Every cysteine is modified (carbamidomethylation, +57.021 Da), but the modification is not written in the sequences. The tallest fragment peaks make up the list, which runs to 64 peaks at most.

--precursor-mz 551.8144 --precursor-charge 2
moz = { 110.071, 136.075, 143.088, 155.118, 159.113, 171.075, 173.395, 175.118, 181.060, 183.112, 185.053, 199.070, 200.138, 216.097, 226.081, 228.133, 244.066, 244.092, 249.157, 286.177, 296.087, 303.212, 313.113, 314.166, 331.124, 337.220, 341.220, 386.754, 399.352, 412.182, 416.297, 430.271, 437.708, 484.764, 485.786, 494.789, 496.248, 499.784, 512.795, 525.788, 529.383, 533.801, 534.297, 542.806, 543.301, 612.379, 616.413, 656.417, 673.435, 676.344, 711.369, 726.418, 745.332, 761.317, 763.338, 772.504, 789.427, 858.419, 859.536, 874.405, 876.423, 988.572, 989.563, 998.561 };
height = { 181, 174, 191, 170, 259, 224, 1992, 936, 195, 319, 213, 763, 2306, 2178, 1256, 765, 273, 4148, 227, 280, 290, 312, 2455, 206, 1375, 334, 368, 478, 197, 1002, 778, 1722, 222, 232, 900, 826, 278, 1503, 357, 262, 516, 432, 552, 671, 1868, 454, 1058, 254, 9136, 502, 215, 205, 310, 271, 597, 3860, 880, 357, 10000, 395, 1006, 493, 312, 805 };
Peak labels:
y1 175.118
y2 303.212
y3 416.297
y4 529.383
y5 616.413
y6 673.435
y6^2 337.220
y7 772.504
y7^2 386.754
y8 859.536
y8^2 430.271
y9 988.572
y9^2 494.789
b2 244.092
b3 331.124
y6-17 656.417
y9-18^2 485.786
b2-18 226.081
b3-18 313.113
b4-18 412.182
a2 216.097
p-18^2 542.806
p-17^2 543.301
Top candidate: NESVGSILKR
Estimated probability: 0.99
Molecular formula: C46H83N15O16 | Explained intensity: 70% | Bonds covered: 9 of 9 | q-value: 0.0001 | From protein: Glutathione transport system permease protein GsiC (gsiC1, A0A0D8FXV7) | Residues: 84-93 | Taxon: Ferrimicrobium acidiphilum | Measured neutral mass: 1101.614 Da | Specificity: one end was not made by the enzyme | Stretches of unproven order: none

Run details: The specimen is from Ferrimicrobium acidiphilum DSM 19497. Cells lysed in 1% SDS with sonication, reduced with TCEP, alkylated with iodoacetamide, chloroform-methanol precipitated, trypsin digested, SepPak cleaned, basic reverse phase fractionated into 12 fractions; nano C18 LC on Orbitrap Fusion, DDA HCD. The sample: run type: fraction series; strain: DSM 19497; material: cells; fraction: basic reverse phase fraction 11. Proteins were proteolysed with trypsin. Instrument: Orbitrap Fusion (fragmentation by HCD).